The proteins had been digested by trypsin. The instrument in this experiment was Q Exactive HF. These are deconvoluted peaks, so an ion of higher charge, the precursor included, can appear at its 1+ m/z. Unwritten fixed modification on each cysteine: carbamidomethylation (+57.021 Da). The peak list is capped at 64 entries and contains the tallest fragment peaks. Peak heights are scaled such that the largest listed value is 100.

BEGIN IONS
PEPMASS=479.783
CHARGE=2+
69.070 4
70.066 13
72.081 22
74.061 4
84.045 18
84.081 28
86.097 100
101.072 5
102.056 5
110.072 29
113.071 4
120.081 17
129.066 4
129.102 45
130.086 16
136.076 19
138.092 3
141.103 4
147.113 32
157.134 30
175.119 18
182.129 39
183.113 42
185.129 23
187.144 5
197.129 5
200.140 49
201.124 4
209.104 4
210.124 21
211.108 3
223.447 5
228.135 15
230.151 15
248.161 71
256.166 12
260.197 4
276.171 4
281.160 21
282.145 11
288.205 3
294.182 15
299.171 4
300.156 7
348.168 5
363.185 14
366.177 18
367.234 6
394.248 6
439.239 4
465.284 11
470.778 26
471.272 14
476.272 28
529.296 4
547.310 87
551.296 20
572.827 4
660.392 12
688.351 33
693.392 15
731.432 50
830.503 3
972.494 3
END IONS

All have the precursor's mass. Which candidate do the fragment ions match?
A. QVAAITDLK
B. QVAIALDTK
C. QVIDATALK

B fits best. b and y ions matched: 8 for A, 10 for B and 5 for C.

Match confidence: confident
Assigned peaks: {"y1": 147.113, "y2": 248.161, "y3": 363.185, "y4": 476.272, "y5": 547.310, "y6": 660.392, "y7": 731.432, "y8": 830.503, "b2": 228.135, "b3": 299.171, "y1-H2O": 129.102, "y1-NH3": 130.086, "y2-H2O": 230.151, "y5-H2O": 529.296, "b2-H2O": 210.124, "b2-NH3": 211.108, "b3-H2O": 281.160, "b3-NH3": 282.145, "b4-H2O": 394.248, "b5-H2O": 465.284, "b7-H2O": 693.392, "a1": 101.072, "a2": 200.140, "parent-H2O++": 470.778, "parent-NH3++": 471.272, "internal AI-CO": 157.134, "internal AI": 185.129, "internal AIA": 256.166, "internal ALD": 300.156, "immonium V": 72.081, "immonium T": 74.061, "immonium Q-NH3": 84.045, "immonium K-NH3": 84.081, "immonium L/I": 86.097}